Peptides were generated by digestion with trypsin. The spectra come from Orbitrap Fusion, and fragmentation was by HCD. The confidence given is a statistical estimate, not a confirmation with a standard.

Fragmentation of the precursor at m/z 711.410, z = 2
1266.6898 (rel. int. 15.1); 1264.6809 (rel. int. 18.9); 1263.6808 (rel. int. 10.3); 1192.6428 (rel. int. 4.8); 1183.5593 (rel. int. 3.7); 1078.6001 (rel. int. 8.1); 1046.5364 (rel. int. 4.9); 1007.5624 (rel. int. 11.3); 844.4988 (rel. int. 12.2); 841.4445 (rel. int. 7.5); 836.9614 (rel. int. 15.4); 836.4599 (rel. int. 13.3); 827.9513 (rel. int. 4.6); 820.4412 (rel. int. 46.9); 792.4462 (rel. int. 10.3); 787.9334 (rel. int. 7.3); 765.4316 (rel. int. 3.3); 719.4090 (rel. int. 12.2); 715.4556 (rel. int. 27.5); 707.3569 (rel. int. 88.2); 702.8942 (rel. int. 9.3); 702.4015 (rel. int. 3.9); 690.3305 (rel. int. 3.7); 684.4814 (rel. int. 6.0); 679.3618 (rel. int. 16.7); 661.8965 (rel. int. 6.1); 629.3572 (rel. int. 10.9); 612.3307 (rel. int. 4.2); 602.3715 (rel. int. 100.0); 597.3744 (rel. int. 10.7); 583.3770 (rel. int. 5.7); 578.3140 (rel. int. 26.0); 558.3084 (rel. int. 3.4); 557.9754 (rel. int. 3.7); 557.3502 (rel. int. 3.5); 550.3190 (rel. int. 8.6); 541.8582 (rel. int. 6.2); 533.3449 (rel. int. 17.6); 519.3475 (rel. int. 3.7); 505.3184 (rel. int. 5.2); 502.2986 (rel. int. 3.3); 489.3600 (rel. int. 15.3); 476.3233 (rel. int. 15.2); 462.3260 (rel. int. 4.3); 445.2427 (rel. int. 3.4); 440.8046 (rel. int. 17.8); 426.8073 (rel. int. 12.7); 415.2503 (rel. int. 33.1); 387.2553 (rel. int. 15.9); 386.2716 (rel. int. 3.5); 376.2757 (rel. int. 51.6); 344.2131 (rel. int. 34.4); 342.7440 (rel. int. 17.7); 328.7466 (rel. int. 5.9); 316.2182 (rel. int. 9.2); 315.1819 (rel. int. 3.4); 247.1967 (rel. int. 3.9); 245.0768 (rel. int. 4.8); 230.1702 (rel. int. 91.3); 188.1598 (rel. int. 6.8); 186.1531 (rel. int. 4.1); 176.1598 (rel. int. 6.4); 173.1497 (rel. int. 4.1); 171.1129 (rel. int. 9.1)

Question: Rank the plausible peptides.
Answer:
1. [TMT6plex]-NAYELPEK[TMT6plex]: fairly confident

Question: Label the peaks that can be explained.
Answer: 230.17: intact tag, 316.22: a1, 344.21: b1, 376.28: y1, 387.26: a2, 415.25: b2, 505.32: y2, 550.32: a3, 578.31: b3, 602.37: y3, 679.36: a4, 690.33: b4-NH3, 702.40: parent-H2O^2, 702.89: parent-NH3^2, 707.36: b4, 715.46: y4, 792.45: a5, 820.44: b5, 844.50: y5, 1007.56: y6, 1046.54: b7, 1078.60: y7

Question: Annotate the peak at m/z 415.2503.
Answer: The peak at m/z 415.2503 is assigned to b2, which represents the first 2 residues (NA), charge 1+.

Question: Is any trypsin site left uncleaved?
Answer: None present.

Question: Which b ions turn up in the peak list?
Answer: b1, b2, b3, b4, b5 and b7.

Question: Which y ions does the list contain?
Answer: y1, y2, y3, y4, y5, y6 and y7.